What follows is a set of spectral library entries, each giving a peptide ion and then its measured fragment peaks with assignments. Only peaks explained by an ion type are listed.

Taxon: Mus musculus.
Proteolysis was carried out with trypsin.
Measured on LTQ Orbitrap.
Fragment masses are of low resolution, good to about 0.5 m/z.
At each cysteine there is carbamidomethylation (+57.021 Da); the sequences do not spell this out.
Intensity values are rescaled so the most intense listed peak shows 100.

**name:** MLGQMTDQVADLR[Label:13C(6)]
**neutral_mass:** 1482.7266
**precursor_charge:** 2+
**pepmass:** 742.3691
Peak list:
    217.22=4 [a_2]
    245.15=7 [b_2]
    294.36=70 [y_2]
    409.19=38 [y_3]
    430.11=12 [b_4]
    480.35=37 [y_4]
    544.02=11 [b_5-NH3]
    561.34=16 [b_5 or y_5-H2O]
    579.36=21 [y_5]
    620.43=29 [y_11++]
    644.30=5 [b_6-H2O]
    662.07=9 [b_6]
    690.36=5 [y_6-NH3]
    707.39=33 [y_6]
    733.32=25 [p-H2O++]
    759.28=5 [b_7-H2O]
    777.21=11 [b_7]
    822.39=44 [y_7]
    887.31=6 [b_8-H2O]
    888.33=8 [b_8-NH3]
    905.27=11 [b_8]
    906.36=11 [y_8-NH3]
    923.42=100 [y_8]
    1004.29=30 [b_9]
    1054.47=87 [y_9]
    1057.40=6 [b_10-H2O]
    1075.32=26 [b_10]
    1165.57=5 [y_10-NH3]
    1172.38=12 [b_11-H2O]
    1182.57=7 [y_10]
    1190.27=55 [b_11]
    1191.46=7 [b_11 13C]
    1221.54=9 [y_11-H2O]
    1222.50=10 [y_11-NH3]
    1239.55=42 [y_11]
    1285.53=7 [b_12-H2O]
END
Est. probability: 99%